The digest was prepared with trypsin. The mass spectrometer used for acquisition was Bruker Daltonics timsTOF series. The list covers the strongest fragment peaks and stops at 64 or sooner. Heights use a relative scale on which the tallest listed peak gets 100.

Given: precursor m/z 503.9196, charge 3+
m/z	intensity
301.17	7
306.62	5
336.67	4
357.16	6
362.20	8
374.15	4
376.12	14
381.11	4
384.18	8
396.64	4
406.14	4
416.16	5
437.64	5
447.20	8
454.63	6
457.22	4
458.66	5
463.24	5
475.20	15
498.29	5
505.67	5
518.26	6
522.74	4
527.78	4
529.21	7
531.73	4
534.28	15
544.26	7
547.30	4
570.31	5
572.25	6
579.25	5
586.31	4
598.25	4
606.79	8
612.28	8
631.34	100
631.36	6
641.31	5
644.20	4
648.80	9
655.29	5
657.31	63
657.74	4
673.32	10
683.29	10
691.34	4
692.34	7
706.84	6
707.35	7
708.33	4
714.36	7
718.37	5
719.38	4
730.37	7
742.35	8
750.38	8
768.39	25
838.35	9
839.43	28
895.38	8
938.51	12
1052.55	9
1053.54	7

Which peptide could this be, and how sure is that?
PVTC[+57.0215]NVAHPATNTK - very strong

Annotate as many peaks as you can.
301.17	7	none
306.62	5	none
336.67	4	none
357.16	6	none
362.20	8	y3+
374.15	4	none
376.12	14	int(TC[+57.0215]N)
381.11	4	none
384.18	8	int(PATN)
396.64	4	none
406.14	4	none
416.16	5	none
437.64	5	none
447.20	8	none
454.63	6	none
457.22	4	none
458.66	5	none
463.24	5	y4+
475.20	15	int(VTC[+57.0215]N)
498.29	5	none
505.67	5	none
518.26	6	y10-NH3++
522.74	4	none
527.78	4	none
529.21	7	none
531.73	4	none
534.28	15	y5+
544.26	7	none
547.30	4	none
570.31	5	none
572.25	6	b5+
579.25	5	none
586.31	4	none
598.25	4	none
606.79	8	y11++
612.28	8	none
631.34	100	y6+
631.36	6	none
641.31	5	none
644.20	4	none
648.80	9	y12-NH3++
655.29	5	none
657.31	63	y12++
657.74	4	none
673.32	10	b13-H2O++
683.29	10	none
691.34	4	none
692.34	7	none
706.84	6	y13++
707.35	7	none
708.33	4	none
714.36	7	a7+
718.37	5	none
719.38	4	none
730.37	7	none
742.35	8	b7+
750.38	8	y7-H2O+
768.39	25	y7+
838.35	9	none
839.43	28	y8+
895.38	8	none
938.51	12	y9+
1052.55	9	y10+
1053.54	7	none

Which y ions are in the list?
y3, y4, y5, y6, y7, y8, y9, y10, y11, y12 and y13.

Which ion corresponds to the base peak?
At m/z 631.34: y6+, corresponding to the last 6 residues (PATNTK), charge 1+.

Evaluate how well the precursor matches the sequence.
By calculation the m/z is 503.9208, which means an error of -2.4 ppm.